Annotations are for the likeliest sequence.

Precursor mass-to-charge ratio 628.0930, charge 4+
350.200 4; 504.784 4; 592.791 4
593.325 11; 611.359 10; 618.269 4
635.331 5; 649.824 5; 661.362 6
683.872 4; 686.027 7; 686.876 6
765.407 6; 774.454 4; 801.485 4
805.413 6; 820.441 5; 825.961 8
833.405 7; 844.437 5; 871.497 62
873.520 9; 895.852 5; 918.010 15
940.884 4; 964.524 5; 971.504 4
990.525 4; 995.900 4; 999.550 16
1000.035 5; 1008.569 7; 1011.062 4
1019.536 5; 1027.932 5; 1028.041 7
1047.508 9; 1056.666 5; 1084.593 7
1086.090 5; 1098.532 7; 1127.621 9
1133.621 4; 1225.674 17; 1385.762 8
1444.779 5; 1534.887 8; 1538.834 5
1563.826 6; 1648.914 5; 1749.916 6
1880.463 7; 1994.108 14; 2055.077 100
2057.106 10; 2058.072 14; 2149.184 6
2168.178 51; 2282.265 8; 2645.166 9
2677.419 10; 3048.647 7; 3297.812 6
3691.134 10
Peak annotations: 504.784 -> y8++, 635.331 -> b11-H2O++, 661.362 -> y5, 774.454 -> y6, 871.497 -> y7, 918.010 -> y15++, 990.525 -> y16-H2O++, 999.550 -> y16++, 1008.569 -> y8, 1019.536 -> y17-NH3++, 1028.041 -> y17++, 1084.593 -> y18++, 1534.887 -> y13, 1648.914 -> y14, 2055.077 -> y17, 2168.178 -> y18
Peptide: PMILGYWNVRGLTHPIRMLLE
Reliability: high
Not ruled out: -
Molecular formula: C116H185N31O27S2
Monoisotopic mass: 2508.3498 Da
Precursor mass error: -2.7 ppm
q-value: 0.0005
Protein match: Glutathione S-transferase Mu 1 (Gstm1, P10649)
Protein's organism: Mus musculus
Measured neutral mass: 2508.343 Da

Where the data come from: Organism(s): Mus musculus. The analysis was done without digesting the sample with a protease. For these measurements the instrument was timsTOF Pro.